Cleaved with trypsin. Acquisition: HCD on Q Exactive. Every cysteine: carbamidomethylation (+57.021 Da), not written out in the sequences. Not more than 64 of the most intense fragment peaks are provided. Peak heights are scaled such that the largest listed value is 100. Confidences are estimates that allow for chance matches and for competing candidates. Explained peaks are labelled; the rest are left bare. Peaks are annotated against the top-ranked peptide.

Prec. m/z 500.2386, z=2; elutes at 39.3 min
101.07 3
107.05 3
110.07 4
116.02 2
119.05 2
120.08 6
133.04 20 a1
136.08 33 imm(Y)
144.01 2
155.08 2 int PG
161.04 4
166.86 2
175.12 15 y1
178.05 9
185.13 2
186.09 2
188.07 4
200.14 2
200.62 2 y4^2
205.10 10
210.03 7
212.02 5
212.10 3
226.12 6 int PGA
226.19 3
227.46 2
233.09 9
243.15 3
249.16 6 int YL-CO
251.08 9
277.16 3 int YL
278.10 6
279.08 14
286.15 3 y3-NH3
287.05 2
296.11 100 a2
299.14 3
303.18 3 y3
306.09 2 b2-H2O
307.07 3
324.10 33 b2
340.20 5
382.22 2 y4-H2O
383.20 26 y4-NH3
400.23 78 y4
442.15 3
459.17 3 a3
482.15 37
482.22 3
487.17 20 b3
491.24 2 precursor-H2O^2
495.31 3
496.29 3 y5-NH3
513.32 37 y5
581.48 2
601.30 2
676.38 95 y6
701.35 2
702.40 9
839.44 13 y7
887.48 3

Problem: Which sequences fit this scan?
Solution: CYYLPGAR (99%)

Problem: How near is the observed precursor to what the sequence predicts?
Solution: Against the calculated m/z of 500.2395, the error is -1.7 ppm.

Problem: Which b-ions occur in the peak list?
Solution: b2 and b3.

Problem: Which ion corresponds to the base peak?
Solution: At m/z 296.11 the ion is a2, which denotes the first 2 residues (CY), charge 1+, minus CO.

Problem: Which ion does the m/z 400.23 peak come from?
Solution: It is y4 at m/z 400.23: the last 4 residues (PGAR), charge 1+.